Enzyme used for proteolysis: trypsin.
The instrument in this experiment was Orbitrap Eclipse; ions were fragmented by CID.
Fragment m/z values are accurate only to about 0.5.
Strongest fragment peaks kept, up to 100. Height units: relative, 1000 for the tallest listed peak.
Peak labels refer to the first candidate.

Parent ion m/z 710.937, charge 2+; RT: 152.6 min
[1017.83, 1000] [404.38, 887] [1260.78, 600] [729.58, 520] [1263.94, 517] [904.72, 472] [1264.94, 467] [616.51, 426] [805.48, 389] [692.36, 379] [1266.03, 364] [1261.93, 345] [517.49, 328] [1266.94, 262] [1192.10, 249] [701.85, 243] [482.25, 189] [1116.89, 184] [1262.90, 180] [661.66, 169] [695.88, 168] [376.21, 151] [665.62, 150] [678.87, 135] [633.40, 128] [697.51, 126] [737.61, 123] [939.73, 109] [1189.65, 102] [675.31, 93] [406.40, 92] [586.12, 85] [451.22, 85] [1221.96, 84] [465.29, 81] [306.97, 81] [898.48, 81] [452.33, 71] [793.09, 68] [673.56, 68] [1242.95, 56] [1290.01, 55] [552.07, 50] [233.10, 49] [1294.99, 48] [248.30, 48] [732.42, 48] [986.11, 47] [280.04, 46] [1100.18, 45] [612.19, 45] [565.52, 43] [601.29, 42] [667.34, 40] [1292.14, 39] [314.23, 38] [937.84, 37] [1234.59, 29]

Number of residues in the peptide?
9 residues long.

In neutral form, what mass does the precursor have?
The m/z less the proton mass (1.00728), all multiplied by 2, is 1419.859 Da.

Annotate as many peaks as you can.
482.25  y_3 +C(cam)FR
692.36  y_5 +PI
805.48  y_6 +I
904.72  y_7 +V
1017.83  y_8 +L
404.38  b_1 +(tmtpro)-V
517.49  b_2 +L
616.51  b_3 +V
729.58  b_4 +I
939.73  b_6 +PI
465.29  y_3-NH3
675.31  y_5-NH3
376.21  a_1
701.85  precursor-H2O(2+)

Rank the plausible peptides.
1. (tmtpro)-VLVIPIC(cam)FR: almost certain

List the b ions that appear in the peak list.
b1, b2, b3, b4 and b6.